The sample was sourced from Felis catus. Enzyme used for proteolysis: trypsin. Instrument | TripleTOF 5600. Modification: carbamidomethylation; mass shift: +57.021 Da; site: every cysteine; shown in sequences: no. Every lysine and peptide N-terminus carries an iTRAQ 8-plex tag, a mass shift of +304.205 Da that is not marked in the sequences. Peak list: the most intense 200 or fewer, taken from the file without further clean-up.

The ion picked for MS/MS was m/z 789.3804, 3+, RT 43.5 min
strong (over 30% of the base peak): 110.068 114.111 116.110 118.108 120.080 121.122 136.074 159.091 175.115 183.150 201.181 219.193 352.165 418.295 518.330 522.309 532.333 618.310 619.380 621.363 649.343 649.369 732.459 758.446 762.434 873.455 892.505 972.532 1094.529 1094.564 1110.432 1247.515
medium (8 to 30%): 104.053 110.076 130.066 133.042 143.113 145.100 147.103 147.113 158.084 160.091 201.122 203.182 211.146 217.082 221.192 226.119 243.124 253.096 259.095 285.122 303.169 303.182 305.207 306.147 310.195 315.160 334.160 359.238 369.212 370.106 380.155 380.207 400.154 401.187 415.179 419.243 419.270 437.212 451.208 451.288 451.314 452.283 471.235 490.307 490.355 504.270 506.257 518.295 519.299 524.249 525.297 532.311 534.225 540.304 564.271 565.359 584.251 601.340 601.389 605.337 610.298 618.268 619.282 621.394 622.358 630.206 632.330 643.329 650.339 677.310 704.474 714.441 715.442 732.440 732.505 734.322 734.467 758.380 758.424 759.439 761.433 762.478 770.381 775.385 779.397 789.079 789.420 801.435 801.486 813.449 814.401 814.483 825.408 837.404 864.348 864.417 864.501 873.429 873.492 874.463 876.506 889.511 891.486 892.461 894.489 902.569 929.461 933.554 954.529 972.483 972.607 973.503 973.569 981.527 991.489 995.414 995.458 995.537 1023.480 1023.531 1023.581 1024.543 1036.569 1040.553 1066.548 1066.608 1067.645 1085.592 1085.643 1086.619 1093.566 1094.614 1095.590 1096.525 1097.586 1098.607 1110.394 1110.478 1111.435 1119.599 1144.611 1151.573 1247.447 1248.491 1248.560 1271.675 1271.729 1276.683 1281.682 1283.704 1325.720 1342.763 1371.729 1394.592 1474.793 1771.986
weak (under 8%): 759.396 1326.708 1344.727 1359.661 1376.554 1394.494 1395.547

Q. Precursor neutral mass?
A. Subtract 1.00728 from the m/z and multiply the result by 3: 2365.119 Da.

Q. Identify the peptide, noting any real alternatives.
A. NVMIPIFHDMMDWEQR (98%)

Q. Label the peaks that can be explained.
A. 303.18 y2, 618.31 y4, 995.41 y7, 1110.43 y8, 1247.52 y9, 1394.59 y10, 518.33 b2, 649.37 b3, 762.43 b4, 972.61 b6, 1371.73 b9, 1096.53 b15 2+, 1376.55 y10-H2O, 632.33 b3-NH3, 1023.48 b14-H2O 2+, 621.36 a3, 610.30 internal-PIFHD, 104.05 immonium M, 110.07 immonium H, 159.09 immonium W, 114.11 tag reporter, 116.11 tag reporter, 118.11 tag reporter, 121.12 tag reporter, 1111.44 y8 isotope

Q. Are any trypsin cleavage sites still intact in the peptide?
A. Zero missed sites.

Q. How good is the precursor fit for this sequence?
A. Expected m/z 789.3847; deviation -5.5 ppm.